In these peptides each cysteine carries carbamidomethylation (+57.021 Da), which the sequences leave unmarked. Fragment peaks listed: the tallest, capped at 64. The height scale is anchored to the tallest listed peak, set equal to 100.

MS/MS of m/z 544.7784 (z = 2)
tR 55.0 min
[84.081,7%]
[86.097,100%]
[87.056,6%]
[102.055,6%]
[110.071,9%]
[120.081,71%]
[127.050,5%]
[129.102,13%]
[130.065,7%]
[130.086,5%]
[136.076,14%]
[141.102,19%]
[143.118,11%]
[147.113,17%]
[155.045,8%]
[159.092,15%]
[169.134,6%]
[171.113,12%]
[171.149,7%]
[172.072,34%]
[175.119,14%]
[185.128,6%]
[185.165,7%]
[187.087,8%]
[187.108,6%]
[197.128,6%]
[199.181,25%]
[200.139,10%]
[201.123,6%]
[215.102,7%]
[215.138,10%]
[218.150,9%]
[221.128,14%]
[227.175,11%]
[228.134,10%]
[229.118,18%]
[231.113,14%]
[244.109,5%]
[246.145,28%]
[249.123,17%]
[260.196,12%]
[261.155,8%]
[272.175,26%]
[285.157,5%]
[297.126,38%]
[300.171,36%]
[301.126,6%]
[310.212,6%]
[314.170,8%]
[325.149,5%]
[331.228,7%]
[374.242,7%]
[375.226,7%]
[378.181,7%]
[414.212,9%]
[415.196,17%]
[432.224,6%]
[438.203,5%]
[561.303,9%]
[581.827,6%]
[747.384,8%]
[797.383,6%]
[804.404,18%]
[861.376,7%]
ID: GNLGWWDIK (confidence 99%)
Mods: none
Calculated mass: 1087.5451 Da
Precursor error: -2.6 ppm
Explained intensity: 33%
Cleavages seen: 7 of 8
Source protein: cystathionine beta-synthase (PSYICH_LOCUS7836, A0A9P0CUV8)
Location: 379-387
Species: Psylliodes chrysocephalus
Observed mass: 1087.542 Da
Specificity: one end was not made by the enzyme
Order not fixed by the main ion series: G1-N2
Explained peaks:
  84.081 imm(K-17)
  86.097 imm(L/I)
  87.056 imm(N)
  129.102 y(1)-18
  130.086 y(1)-17
  147.113 y(1)
  155.045 b(2)-17
  159.092 imm(W)
  172.072 b(2)
  260.196 y(2)
  285.157 b(3)
  325.149 b(4)-17
  375.226 y(3)
  415.196 internal WDI
  561.303 y(4)
  747.384 y(5)
  804.404 y(6)

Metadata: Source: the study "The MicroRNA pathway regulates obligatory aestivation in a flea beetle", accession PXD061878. The origin of the sample is Psylliodes chrysocephalus. Experimental condition: material: whole body, adult females (pool of 4). The protein sample was treated with trypsin for digestion. How were the spectra acquired? On Q Exactive, using HCD.